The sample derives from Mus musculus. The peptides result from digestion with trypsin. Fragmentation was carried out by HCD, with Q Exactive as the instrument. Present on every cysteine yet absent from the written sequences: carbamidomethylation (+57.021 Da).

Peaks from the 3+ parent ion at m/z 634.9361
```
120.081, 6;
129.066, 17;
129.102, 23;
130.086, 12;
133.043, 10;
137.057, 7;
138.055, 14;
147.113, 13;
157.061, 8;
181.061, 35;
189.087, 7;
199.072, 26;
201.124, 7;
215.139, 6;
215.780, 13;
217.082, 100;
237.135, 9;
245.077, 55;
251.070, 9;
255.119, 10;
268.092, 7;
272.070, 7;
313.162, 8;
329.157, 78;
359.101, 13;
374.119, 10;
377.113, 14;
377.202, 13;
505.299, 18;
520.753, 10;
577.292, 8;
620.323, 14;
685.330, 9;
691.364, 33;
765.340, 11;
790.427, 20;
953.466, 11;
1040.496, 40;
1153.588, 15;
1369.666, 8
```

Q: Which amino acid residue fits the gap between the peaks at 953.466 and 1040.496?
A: gap=87.030; residue=serine (S); residue mass=87.032

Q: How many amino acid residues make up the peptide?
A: 16 residues in total.

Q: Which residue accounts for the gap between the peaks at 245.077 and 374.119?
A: The gap comes to 129.042. The residue that fits is glutamate (E), residue mass 129.043.

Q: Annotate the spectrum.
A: 147.113 y1 | 377.202 y3 | 505.299 y4 | 620.323 y5 | 691.364 y6 | 790.427 y7 | 953.466 y8 | 1040.496 y9 | 520.753 y9^2+ | 1153.588 y10 | 577.292 y10^2+ | 1369.666 y12 | 685.330 y12^2+ | 765.340 y13^2+ | 245.077 b2 | 374.119 b3 | 129.102 y1-H2O | 130.086 y1-NH3 | 217.082 a2 | 201.124 internal LS | 251.070 internal SM(+31.99) | 359.101 internal ECS-H2O | 377.113 internal ECS | 133.043 imm. C(cam)

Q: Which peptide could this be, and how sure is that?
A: DEECSELSM(+31.99)VADKTEK
Match confidence: 0.90